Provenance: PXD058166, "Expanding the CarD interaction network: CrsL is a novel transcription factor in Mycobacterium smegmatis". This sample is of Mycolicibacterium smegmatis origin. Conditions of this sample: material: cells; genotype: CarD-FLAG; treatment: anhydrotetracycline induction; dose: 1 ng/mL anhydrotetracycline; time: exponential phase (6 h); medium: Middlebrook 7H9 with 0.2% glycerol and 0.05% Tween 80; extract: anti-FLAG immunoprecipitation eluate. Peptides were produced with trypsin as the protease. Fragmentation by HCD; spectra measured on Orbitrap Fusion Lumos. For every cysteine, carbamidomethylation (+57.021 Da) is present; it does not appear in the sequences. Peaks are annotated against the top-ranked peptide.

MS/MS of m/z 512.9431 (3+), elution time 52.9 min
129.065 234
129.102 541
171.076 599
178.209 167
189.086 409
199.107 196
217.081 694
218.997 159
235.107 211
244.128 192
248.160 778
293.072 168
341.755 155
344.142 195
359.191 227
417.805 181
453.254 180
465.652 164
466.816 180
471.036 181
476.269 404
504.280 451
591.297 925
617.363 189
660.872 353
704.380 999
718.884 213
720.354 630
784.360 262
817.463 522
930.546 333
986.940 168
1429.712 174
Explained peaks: 248.160 [y2+ +TK]; 476.269 [y4+ +VE]; 591.297 [y5+ +D]; 704.380 [y6+ +I]; 817.463 [y7+ +I]; 930.546 [y8+ +L]; 660.872 [y11++ +FDK]; 217.081 [b2+ +TD]; 720.354 [b6+]; 129.102 [y1-H2O+]; 359.191 [y3-H2O+]; 189.086 [a2+]; 244.128 [DK internal]; 344.142 [DVE internal]; 504.280 [FDKL internal]
Proposed peptides: {"TDFDKLIIDVETK": "99%"}
Theoretical neutral mass: 1535.8083 Da | Error: -0.5 ppm | Matched intensity: 67% | Source protein: DNA-directed RNA polymerase subunit alpha (rpoA, A0QSL8) | Location: 187-199 | Species: Mycolicibacterium smegmatis | Order not fixed by the main ion series: T1-D2, F3-K5, V10-E11, T12-K13